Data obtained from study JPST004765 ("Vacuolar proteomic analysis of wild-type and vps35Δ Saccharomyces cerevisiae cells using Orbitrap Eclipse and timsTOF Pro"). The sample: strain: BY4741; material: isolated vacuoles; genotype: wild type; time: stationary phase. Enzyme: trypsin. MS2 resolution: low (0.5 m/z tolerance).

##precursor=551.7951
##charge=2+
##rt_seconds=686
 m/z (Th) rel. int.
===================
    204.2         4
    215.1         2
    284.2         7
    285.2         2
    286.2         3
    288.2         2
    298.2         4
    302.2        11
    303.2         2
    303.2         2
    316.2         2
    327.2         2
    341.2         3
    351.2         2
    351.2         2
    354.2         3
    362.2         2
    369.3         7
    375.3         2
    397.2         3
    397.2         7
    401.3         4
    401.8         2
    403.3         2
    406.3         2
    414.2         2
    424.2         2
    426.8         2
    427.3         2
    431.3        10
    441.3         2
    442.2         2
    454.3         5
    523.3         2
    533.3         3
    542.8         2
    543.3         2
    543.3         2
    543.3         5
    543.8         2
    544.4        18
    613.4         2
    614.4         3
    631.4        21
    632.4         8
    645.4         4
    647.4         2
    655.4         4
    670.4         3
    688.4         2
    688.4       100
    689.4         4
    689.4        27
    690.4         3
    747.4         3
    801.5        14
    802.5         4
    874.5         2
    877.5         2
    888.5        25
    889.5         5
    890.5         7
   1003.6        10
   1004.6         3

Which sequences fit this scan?
1) VDSLGSLQQR [secure]

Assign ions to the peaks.
y6 (688.4); y8 (888.5); y5 (631.4); y4 (544.4); y7 (801.5); b3 (302.2); y9 (1003.6); y3 (431.3); y5 M+1 (632.4); b4-H2O (397.2); b3-H2O (284.2); b5-H2O (454.3); y8 M+1 (889.5); y7 M+1 (802.5); y7^2 (401.3); y6 M+1 (689.4); y9 M+1 (1004.6); y5-NH3 (614.4); y6-H2O (670.4); y2-NH3 (286.2); y2 (303.2); y5^2 (316.2); b2 (215.1); y5-H2O (613.4)

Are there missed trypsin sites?
None present.

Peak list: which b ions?
b2 and b3.